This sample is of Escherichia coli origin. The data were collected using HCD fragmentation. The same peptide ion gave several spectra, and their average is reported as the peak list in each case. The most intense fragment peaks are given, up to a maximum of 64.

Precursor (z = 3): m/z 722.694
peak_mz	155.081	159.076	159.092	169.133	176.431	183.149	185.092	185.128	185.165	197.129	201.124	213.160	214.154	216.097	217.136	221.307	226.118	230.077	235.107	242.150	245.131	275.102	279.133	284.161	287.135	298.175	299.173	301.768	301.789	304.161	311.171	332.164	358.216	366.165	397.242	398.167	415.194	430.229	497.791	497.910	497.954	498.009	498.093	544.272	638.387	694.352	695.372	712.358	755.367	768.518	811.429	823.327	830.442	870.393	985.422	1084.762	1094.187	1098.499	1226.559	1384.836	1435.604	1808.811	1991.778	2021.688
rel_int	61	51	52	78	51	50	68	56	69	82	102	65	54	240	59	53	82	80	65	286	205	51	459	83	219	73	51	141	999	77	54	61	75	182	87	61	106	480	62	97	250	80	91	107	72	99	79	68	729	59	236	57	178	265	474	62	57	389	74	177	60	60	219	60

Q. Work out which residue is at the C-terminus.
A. Lysine (K).

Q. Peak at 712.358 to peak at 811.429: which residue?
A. The peaks are 99.071 apart, matching valine (V) with residue mass 99.068.

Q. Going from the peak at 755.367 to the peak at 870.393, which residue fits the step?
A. The interval measures 115.026 and matches aspartate (D), residue mass 115.027.

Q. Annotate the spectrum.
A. 430.229 [y4], 544.272 [y5 +N], 755.367 [y7 +PN], 870.393 [y8 +D], 985.422 [y9 +D], 1098.499 [y10 +I], 1226.559 [y11 +Q], 216.097 [b2 +TN], 287.135 [b3 +A], 415.194 [b4 +Q], 712.358 [b7 +PIS], 811.429 [b8 +V], 398.167 [b4-NH3], 694.352 [b7-H2O], 298.175 [internal-PIS], 397.242 [internal-PISV]

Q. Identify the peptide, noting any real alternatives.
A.
1. TNAQPISVI[+15.9949]QIDDPNNPGEK, probability 0.99

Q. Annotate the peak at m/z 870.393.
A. Ion y8 is the peak at m/z 870.393: the last 8 residues (DPNNPGEK), charge 1+.

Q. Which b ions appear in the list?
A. b2, b3, b4, b7 and b8.